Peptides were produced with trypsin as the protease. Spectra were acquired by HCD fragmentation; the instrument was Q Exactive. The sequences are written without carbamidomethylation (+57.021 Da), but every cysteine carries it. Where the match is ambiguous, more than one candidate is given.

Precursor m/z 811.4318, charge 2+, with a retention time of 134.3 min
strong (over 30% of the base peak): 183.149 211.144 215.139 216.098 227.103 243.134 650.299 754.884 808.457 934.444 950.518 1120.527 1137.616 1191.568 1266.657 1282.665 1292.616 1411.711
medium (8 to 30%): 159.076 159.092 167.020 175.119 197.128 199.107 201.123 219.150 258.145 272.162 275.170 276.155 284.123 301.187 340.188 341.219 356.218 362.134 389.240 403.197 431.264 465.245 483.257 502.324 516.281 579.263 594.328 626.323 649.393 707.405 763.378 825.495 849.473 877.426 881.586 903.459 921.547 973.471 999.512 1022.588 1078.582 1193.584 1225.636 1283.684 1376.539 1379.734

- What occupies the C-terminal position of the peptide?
  K, that is, lysine.

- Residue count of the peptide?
  Its length is 14 residues.

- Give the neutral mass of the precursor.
  The neutral mass is 1620.849 Da, from (m/z − 1.00728) × 2.

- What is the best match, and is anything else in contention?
  LPEGFQTAEFLLEK
Reliability: 90%

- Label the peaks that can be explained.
  - 183.149: a2
- 211.144: b2
- 258.145: y2-18
- 276.155: y2
- 284.123: int PEG
- 340.188: b3
- 356.218: int LLE
- 389.240: y3
- 502.324: y4
- 649.393: y5
- 754.884: y13^2+
- 849.473: y7
- 950.518: y8
- 973.471: b9
- 1078.582: y9
- 1120.527: b10
- 1225.636: y10
- 1282.665: y11
- 1411.711: y12